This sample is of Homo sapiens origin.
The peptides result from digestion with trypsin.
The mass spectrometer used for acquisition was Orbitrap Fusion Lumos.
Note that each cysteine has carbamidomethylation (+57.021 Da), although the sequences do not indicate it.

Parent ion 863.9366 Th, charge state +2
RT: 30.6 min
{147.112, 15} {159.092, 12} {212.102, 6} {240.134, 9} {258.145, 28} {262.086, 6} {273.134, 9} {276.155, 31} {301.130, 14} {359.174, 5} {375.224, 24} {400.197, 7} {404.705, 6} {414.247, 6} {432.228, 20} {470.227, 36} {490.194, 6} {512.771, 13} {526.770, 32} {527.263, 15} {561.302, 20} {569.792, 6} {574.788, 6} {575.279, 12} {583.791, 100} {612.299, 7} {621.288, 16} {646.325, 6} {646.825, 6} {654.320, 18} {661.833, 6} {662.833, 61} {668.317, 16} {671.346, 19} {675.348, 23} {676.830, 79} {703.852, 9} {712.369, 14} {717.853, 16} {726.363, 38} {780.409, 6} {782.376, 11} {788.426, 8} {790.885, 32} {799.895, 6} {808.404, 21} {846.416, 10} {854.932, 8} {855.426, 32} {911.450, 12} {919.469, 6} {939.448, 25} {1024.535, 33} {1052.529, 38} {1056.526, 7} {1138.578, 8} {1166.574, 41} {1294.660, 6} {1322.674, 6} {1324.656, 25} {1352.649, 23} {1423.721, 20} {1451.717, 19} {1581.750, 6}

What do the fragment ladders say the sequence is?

From precursor m/z 863.9366 and charge 2+, the neutral mass comes to 1725.859 Da.

y series | from C-terminus | start H2O + H+ (19.018):
y1 147.112: +128.094 = K
y2 276.155: +129.043 = E
y3 375.224: +99.069 = V
y4 561.302: +186.078 = W
y5 675.348: +114.046 = N
y6 788.426: +113.078 = L/I
y7 919.469: +131.043 = M
y8 1056.526: +137.057 = H
Last y -> MH+ (whole peptide): 670.34 = residues not identified by this step

b series, read from the N-terminus, starting from a proton (1.007):
b? 414.247: +413.240 = residues not identified by this step
b? 671.346: +257.099 = tentatively A + W, or C(+57.02) + P, or E + Q, order unknown
b? 808.404: +137.058 = H
b? 939.448: +131.044 = M
b? 1052.529: +113.081 = L/I
b? 1166.574: +114.045 = N
b? 1352.649: +186.075 = W
b? 1451.717: +99.068 = V
Last b ion to MH+ minus water: 257.14 = tentatively E + K, or R + T, order unknown

Result: [gap 413.240][gap 257.099]HMLNWVEK, incomplete where a mass is shown. L is written for L/I.

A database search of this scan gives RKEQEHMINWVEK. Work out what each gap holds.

413.240 Da is RKE, whose residues add up to 413.239.
257.099 Da is QE, whose residues add up to 257.101.
Peptide mass: 1725.862 Da (calculated).

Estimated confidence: confident
Fragment annotation: 147.112 = y1; 276.155 = y2; 375.224 = y3; 561.302 = y4; 675.348 = y5; 788.426 = y6; 919.469 = y7; 1056.526 = y8; 414.247 = b3; 671.346 = b5; 808.404 = b6; 404.705 = b6++; 939.448 = b7; 470.227 = b7++; 1052.529 = b8; 526.770 = b8++; 1166.574 = b9; 583.791 = b9++; 1352.649 = b10; 676.830 = b10++; 1451.717 = b11; 726.363 = b11++; 790.885 = b12++; 258.145 = y2-H2O; 654.320 = b5-NH3; 574.788 = b9-H2O++; 575.279 = b9-NH3++; 668.317 = b10-NH3++; 717.853 = b11-NH3++; 782.376 = b12-NH3++; 780.409 = a6; 911.450 = a7; 1024.535 = a8; 1138.578 = a9; 1324.656 = a10; 1423.721 = a11; 854.932 = precursor-H2O++; 855.426 = precursor-NH3++; 273.134 = int(NW-CO); 301.130 = int(NW); 359.174 = int(MIN); 400.197 = int(NWV); 159.092 = immonium W